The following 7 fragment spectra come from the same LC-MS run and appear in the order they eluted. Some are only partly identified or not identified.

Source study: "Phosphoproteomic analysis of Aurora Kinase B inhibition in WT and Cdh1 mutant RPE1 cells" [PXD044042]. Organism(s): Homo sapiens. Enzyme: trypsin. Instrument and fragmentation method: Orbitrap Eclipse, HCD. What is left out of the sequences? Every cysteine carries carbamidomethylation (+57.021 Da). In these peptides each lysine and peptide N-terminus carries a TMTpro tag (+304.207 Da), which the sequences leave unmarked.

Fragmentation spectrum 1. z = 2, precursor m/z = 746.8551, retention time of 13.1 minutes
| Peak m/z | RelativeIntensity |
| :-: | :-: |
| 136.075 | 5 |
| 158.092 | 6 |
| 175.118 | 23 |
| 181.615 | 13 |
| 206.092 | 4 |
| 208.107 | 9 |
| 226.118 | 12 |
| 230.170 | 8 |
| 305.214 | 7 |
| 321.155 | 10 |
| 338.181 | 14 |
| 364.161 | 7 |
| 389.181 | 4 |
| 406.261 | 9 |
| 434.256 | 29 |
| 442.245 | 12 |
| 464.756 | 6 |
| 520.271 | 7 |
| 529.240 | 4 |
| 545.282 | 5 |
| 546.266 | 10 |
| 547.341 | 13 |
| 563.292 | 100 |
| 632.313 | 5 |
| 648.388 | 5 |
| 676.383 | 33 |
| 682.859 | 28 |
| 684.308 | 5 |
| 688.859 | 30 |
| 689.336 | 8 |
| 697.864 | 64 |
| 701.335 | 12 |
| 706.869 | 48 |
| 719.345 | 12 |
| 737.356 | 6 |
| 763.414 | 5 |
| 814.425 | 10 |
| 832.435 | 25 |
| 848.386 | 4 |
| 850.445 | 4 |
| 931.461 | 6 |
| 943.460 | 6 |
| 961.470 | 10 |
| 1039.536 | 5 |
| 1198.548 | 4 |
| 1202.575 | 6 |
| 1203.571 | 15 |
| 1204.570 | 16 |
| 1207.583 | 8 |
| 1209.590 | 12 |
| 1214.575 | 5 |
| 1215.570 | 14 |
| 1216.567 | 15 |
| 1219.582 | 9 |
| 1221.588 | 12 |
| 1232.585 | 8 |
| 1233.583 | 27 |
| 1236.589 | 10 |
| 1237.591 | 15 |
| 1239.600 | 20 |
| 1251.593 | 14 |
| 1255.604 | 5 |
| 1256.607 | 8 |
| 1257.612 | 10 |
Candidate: EIESS(+79.97)PQYR (confident, 99%)
Precursor error: +1.7 ppm; Share of listed intensity explained: 47%
What each peak is: 175.118 -> y(1) | 338.181 -> y(2) | 563.292 -> y(4) | 434.256 -> b(1) | 547.341 -> b(2) | 676.383 -> b(3) | 763.414 -> b(4) | 158.092 -> y(1)-NH3 | 321.155 -> y(2)-NH3 | 545.282 -> y(4)-H2O | 546.266 -> y(4)-NH3 | 632.313 -> y(5)-H3PO4 | 719.345 -> y(6)-H3PO4 | 848.386 -> y(7)-H3PO4 | 961.470 -> y(8)-H3PO4 | 832.435 -> b(5)-H3PO4 | 406.261 -> a(1) | 648.388 -> a(3) | 697.864 -> precursor-H3PO4++ | 226.118 -> int PQ | 389.181 -> int PQY | 136.075 -> Y immonium | 305.214 -> tag ion

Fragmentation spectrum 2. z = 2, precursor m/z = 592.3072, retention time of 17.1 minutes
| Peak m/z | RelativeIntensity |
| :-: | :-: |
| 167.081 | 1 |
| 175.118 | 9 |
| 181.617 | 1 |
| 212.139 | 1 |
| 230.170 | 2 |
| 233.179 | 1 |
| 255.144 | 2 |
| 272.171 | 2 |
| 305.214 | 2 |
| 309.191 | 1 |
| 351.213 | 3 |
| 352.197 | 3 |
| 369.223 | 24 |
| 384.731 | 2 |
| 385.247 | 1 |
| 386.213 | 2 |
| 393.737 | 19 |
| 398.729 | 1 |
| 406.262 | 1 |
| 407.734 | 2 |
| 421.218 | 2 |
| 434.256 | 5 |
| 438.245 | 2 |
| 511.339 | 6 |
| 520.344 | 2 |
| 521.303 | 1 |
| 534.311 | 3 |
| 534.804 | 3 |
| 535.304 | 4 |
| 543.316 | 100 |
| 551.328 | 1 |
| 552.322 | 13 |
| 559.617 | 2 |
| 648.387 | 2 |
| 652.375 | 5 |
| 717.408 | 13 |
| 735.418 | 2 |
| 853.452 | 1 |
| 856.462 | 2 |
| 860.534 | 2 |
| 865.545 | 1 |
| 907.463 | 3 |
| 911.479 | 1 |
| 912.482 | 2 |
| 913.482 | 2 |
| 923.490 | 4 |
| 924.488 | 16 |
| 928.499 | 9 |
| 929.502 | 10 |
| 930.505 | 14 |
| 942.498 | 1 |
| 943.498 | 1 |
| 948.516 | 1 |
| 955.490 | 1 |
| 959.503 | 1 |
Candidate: ETLS(+79.97)PPR (confident, 99%)
Precursor error: +2.4 ppm; Share of listed intensity explained: 55%; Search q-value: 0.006
What each peak is: 175.118 -> y(1) | 272.171 -> y(2) | 369.223 -> y(3) | 434.256 -> b(1) | 535.304 -> b(2) | 648.387 -> b(3) | 255.144 -> y(2)-NH3 | 351.213 -> y(3)-H2O | 352.197 -> y(3)-NH3 | 438.245 -> y(4)-H3PO4 | 551.328 -> y(5)-H3PO4 | 652.375 -> y(6)-H3PO4 | 717.408 -> b(4)-H3PO4 | 406.262 -> a(1) | 543.316 -> precursor-H3PO4++ | 305.214 -> tag ion

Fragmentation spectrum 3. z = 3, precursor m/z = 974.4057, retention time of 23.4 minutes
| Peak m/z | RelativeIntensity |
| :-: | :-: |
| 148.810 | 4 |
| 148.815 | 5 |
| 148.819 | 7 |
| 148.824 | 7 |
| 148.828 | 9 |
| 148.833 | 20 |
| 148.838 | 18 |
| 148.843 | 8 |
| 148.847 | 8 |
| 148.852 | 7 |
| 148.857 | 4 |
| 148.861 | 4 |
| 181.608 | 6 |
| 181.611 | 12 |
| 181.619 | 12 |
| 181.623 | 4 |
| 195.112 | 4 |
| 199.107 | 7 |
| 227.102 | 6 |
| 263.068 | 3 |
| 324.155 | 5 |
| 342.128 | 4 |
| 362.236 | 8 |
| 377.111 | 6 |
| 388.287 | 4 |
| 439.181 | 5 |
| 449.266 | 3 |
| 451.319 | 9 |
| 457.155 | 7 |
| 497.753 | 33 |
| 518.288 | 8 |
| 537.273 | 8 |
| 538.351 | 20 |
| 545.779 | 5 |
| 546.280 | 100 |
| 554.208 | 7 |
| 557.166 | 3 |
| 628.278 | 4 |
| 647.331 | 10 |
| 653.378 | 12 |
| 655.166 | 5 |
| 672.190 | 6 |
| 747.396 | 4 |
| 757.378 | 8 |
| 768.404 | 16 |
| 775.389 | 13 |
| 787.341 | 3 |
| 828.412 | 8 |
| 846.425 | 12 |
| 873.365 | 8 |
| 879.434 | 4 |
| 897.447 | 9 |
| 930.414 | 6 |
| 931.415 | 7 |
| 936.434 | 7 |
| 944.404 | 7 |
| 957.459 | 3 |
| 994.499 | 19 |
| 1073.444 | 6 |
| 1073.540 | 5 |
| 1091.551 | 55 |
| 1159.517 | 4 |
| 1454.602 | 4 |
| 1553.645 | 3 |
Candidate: GSS(+79.97)EQAES(+79.97)DNM(+15.99)DVPPEDDSK (probable, 95%)
Precursor error: +3.3 ppm; Share of listed intensity explained: 66%; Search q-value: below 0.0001
What each peak is: 451.319 -> y(1) | 538.351 -> y(2) | 653.378 -> y(3) | 768.404 -> y(4) | 897.447 -> y(5) | 994.499 -> y(6) | 497.753 -> y(6)++ | 1091.551 -> y(7) | 546.280 -> y(7)++ | 362.236 -> b(1) | 449.266 -> b(2) | 873.365 -> b(5) | 944.404 -> b(6) | 1073.444 -> b(7) | 879.434 -> y(5)-H2O | 1073.540 -> y(7)-H2O | 537.273 -> y(7)-H2O++ | 518.288 -> b(3)-H3PO4 | 647.331 -> b(4)-H3PO4 | 775.389 -> b(5)-H3PO4 | 846.425 -> b(6)-H3PO4 | 195.112 -> int PP | 199.107 -> int PE-CO | 227.102 -> int PE | 263.068 -> int M(+15.99)D | 324.155 -> int PPE | 342.128 -> int PED | 377.111 -> int DNM(+15.99) | 439.181 -> int PPED | 457.155 -> int PEDD | 554.208 -> int PPEDD

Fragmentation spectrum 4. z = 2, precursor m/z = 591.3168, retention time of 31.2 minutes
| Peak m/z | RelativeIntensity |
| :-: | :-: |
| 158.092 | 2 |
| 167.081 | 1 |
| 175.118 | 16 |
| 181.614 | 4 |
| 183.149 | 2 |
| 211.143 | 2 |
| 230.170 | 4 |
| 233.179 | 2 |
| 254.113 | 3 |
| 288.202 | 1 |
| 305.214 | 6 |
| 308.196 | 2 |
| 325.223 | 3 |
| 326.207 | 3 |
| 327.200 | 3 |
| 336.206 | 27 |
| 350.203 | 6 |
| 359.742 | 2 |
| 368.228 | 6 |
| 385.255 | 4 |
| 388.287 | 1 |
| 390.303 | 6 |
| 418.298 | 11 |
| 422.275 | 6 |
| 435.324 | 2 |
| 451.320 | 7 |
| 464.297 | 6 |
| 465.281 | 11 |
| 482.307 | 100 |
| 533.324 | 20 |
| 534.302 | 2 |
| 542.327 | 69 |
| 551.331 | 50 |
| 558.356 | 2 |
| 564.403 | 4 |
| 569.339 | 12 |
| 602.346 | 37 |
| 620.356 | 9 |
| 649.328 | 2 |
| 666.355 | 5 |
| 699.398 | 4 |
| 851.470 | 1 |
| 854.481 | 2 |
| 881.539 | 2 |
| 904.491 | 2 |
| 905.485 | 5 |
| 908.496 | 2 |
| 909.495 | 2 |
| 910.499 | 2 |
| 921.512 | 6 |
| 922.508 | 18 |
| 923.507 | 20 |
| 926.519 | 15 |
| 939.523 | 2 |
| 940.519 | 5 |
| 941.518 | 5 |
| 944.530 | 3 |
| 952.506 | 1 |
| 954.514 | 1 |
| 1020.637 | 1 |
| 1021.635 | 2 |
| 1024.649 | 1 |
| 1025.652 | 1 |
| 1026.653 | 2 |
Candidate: IDS(+79.97)PPIR (confident, 99%)
Precursor error: +1.1 ppm; Share of listed intensity explained: 63%; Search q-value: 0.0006
What each peak is: 175.118 -> y(1) | 288.202 -> y(2) | 385.255 -> y(3) | 482.307 -> y(4) | 418.298 -> b(1) | 533.324 -> b(2) | 158.092 -> y(1)-NH3 | 368.228 -> y(3)-NH3 | 464.297 -> y(4)-H2O | 465.281 -> y(4)-NH3 | 551.331 -> y(5)-H3PO4 | 666.355 -> y(6)-H3PO4 | 602.346 -> b(3)-H3PO4 | 699.398 -> b(4)-H3PO4 | 390.303 -> a(1) | 542.327 -> precursor-H3PO4++ | 183.149 -> int PI-CO | 211.143 -> int PI | 308.196 -> int PPI | 305.214 -> tag ion

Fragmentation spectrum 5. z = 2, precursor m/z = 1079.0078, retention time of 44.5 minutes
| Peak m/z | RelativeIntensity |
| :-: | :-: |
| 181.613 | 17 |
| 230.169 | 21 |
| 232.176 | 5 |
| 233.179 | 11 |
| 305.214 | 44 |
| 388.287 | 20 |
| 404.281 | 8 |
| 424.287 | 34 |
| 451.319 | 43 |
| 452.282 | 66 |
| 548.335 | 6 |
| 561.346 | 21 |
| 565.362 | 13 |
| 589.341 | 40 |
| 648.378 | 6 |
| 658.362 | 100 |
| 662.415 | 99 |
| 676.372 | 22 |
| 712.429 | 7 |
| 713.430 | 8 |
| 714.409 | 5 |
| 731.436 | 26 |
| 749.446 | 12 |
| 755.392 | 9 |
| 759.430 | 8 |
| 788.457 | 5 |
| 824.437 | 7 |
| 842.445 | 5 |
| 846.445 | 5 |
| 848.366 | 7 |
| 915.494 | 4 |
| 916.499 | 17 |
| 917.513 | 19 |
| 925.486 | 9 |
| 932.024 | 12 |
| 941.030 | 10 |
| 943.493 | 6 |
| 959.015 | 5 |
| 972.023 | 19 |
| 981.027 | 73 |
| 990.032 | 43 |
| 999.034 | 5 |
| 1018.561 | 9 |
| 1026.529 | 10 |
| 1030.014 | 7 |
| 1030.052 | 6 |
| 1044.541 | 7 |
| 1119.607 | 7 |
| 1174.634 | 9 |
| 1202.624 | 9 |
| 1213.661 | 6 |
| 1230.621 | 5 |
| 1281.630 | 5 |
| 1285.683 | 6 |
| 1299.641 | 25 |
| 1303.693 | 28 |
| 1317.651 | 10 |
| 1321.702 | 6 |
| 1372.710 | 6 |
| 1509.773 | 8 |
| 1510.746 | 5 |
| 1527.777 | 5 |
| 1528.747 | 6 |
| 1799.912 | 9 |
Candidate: FHS(+79.97)PSTTWS(+79.97)PNK (likely, 75%); alternatively FHSPS(+79.97)TTWS(+79.97)PNK (unlikely, 20%)
The fragments leave the site open.
What each peak is (first sequence): 451.319 -> y(1) | 565.362 -> y(2) | 662.415 -> y(3) | 452.282 -> b(1) | 589.341 -> b(2) | 548.335 -> y(2)-NH3 | 731.436 -> y(4)-H3PO4 | 917.513 -> y(5)-H3PO4 | 1018.561 -> y(6)-H3PO4 | 1119.607 -> y(7)-H3PO4 | 1303.693 -> y(9)-H3PO4 | 658.362 -> b(3)-H3PO4 | 842.445 -> b(5)-H3PO4 | 943.493 -> b(6)-H3PO4 | 1044.541 -> b(7)-H3PO4 | 1230.621 -> b(8)-H3PO4 | 424.287 -> a(1) | 561.346 -> a(2) | 1030.014 -> precursor-H3PO4++ | 305.214 -> tag ion

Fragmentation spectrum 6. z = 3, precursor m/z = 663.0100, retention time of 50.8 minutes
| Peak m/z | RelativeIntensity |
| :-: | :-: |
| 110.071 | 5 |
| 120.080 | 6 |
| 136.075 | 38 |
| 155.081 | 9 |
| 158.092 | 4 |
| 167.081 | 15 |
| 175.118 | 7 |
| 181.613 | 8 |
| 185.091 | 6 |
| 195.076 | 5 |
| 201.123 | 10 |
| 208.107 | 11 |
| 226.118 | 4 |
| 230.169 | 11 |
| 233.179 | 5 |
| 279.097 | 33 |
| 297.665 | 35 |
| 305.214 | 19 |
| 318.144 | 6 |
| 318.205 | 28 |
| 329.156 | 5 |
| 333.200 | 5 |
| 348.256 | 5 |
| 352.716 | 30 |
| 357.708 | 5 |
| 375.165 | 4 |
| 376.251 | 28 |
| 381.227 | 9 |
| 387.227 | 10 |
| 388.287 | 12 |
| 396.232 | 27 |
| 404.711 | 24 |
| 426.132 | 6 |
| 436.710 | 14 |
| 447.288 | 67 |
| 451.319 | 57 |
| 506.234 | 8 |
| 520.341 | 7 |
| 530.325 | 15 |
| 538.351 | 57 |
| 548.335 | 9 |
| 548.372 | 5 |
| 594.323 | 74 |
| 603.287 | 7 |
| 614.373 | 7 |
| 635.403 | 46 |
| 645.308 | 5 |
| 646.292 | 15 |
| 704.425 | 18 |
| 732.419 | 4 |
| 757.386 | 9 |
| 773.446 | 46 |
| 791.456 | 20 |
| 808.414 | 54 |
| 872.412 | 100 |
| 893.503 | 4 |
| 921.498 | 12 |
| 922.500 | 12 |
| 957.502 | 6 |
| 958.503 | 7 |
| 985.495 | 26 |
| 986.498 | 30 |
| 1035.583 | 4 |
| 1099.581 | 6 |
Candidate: AAM(+15.99)YDIISS(+79.97)PSK (confident, 98%)
Precursor error: +2.6 ppm; Share of listed intensity explained: 74%; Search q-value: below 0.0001
What each peak is: 451.319 -> y(1) | 538.351 -> y(2) | 635.403 -> y(3) | 318.205 -> y(3)++ | 376.251 -> b(1) | 447.288 -> b(2) | 594.323 -> b(3) | 757.386 -> b(4) | 872.412 -> b(5) | 985.495 -> b(6) | 520.341 -> y(2)-H2O | 704.425 -> y(4)-H3PO4 | 352.716 -> y(4)-H3PO4++ | 791.456 -> y(5)-H3PO4 | 396.232 -> y(5)-H3PO4++ | 436.710 -> y(5)-NH3++ | 530.325 -> b(3)-CH4SO | 808.414 -> b(5)-CH4SO | 921.498 -> b(6)-CH4SO | 348.256 -> a(1) | 957.502 -> a(6) | 167.081 -> int PS-H2O | 185.091 -> int PS | 201.123 -> int IS | 279.097 -> int YD | 426.132 -> int M(+15.99)YD | 136.075 -> Y immonium | 305.214 -> tag ion | 922.500 -> b(6)-CH4SO isotope | 958.503 -> a(6) isotope | 986.498 -> b(6) isotope

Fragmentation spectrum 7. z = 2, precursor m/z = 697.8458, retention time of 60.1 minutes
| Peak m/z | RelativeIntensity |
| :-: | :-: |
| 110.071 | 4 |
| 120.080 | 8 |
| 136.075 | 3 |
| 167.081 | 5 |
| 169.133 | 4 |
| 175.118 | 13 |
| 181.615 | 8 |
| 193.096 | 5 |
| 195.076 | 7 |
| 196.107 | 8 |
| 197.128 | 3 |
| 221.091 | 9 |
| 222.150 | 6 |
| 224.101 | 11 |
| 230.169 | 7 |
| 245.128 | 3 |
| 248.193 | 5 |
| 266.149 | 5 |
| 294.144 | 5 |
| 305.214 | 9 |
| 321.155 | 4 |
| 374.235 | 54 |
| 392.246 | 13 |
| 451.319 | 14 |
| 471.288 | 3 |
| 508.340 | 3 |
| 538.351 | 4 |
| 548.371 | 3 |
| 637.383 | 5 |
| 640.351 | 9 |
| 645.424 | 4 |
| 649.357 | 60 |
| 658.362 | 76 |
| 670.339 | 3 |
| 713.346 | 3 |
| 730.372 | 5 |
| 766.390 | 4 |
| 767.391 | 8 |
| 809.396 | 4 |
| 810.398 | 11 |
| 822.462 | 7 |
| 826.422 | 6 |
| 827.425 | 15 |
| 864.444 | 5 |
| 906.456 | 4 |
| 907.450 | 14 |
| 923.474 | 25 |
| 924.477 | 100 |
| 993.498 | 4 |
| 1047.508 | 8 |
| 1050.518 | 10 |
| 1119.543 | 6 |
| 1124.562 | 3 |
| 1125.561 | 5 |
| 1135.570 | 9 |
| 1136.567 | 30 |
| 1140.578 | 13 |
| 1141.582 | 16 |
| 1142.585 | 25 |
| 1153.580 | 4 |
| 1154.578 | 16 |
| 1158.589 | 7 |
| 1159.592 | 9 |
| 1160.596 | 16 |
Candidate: S(+79.97)PPPFFYR (probable, 90%)
Precursor error: +1.0 ppm; Share of listed intensity explained: 10%; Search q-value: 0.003
What each peak is: 175.118 -> y(1) | 826.422 -> y(6) | 923.474 -> y(7) | 321.155 -> y(2)-NH3 | 809.396 -> y(6)-NH3 | 906.456 -> y(7)-NH3 | 471.288 -> b(2)-H3PO4 | 120.080 -> F immonium | 136.075 -> Y immonium | 305.214 -> tag ion